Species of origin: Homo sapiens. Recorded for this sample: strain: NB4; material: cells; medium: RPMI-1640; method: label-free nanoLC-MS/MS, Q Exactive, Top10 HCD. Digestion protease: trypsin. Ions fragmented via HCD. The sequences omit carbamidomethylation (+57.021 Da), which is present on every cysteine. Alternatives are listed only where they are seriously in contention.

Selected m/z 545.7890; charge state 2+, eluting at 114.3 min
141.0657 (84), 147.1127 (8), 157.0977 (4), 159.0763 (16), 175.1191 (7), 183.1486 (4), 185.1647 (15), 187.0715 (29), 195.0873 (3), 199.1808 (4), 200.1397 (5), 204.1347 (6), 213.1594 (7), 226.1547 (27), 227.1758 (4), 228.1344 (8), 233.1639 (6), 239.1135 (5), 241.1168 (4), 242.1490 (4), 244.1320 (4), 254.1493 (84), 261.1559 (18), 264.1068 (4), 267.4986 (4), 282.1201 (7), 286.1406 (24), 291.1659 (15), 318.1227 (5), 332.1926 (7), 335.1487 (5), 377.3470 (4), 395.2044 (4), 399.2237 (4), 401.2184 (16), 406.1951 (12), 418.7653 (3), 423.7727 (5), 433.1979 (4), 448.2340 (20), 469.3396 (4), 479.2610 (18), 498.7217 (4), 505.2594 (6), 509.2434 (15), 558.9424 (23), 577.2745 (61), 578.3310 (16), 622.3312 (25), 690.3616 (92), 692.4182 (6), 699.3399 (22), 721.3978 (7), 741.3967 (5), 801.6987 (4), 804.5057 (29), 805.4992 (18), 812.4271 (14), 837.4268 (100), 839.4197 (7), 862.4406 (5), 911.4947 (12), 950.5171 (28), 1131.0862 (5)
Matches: {"(carb)-PLFLELCR": "99%"}
Chemical formula: C49H79N13O13S | Error: -0.6 ppm | Bonds covered: 7 of 7 | Protein: Patatin-like phospholipase domain-containing protein 6 (PNPLA6, Q8IY17) | Residues: 202-209 | Species: Homo sapiens | Neutral mass: 1089.563 Da
Peak identities:
y(1) 175.1191
y(2) 335.1487
y(3) 448.2340
y(4) 577.2745
y(5) 690.3616
y(6) 837.4268
y(7) 950.5171
b(1) 141.0657
b(2) 254.1493
b(3) 401.2184
y(2)-NH3 318.1227
a(2) 226.1547